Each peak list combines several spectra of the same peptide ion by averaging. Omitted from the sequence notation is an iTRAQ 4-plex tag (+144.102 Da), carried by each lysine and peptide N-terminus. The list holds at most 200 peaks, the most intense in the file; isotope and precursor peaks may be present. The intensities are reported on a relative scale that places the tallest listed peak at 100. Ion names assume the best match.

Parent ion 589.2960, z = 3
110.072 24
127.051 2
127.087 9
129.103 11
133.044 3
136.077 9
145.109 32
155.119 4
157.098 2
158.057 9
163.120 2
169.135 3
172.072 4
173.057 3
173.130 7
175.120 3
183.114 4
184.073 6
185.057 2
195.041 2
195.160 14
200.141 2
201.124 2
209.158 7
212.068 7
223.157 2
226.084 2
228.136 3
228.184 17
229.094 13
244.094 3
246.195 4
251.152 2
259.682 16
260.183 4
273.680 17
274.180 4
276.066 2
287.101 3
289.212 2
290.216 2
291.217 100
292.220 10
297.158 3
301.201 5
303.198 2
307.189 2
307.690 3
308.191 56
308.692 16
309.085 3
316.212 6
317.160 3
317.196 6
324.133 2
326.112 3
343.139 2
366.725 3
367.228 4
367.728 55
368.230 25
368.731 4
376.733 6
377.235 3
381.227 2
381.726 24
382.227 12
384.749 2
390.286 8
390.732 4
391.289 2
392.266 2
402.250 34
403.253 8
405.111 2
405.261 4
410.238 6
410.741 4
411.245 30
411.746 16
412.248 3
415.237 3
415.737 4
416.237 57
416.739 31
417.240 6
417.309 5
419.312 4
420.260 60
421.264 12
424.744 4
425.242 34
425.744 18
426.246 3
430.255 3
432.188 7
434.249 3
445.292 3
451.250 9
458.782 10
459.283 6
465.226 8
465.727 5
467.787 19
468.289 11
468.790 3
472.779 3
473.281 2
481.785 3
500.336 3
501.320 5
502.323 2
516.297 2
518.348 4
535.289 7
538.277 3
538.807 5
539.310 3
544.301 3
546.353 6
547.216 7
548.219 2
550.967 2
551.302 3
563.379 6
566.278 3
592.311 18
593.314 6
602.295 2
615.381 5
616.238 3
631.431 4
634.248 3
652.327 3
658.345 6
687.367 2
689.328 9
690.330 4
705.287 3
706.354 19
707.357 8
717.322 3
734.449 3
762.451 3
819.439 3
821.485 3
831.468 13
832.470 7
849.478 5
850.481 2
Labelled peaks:
291.22,y1
420.26,y2
535.29,y3
592.31,y4
706.35,y5
819.44,y6
417.31,b1
209.16,b1²⁺
546.35,b2
273.68,b2²⁺
402.25,y2-H2O
689.33,y5-NH3
308.19,b3-H3PO4²⁺
762.45,b4-H3PO4
381.73,b4-H3PO4²⁺
849.48,b5-H3PO4
425.24,b5-H3PO4²⁺
465.23,b5-H2O²⁺
481.79,b6-H3PO4²⁺
538.81,b7-H3PO4²⁺
172.07,int. NG
173.06,int. GD
173.13,int. SI-CO
183.11,int. SI-H2O
200.14,int. IN-CO
201.12,int. SI
228.14,int. IN
287.10,int. NGD
145.11,intact tag
274.18,b2²⁺ 13C
292.22,y1 13C
308.69,b3-H3PO4²⁺ 13C
382.23,b4-H3PO4²⁺ 13C
403.25,y2-H2O 13C
421.26,y2 13C
425.74,b5-H3PO4²⁺ 13C
426.25,b5-H3PO4²⁺ 13C2
465.73,b5-H2O²⁺ 13C
539.31,b7-H3PO4²⁺ 13C
593.31,y4 13C
690.33,y5-NH3 13C
707.36,y5 13C
850.48,b5-H3PO4 13C
Assignment: KES[+79.9663]FSINGDEK
Match confidence: 0.75
Other candidates: KESFS[+79.9663]INGDEK (0.20)
The site of the modification is ambiguous.

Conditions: Biological source: Plasmodium falciparum. Fragmented using HCD.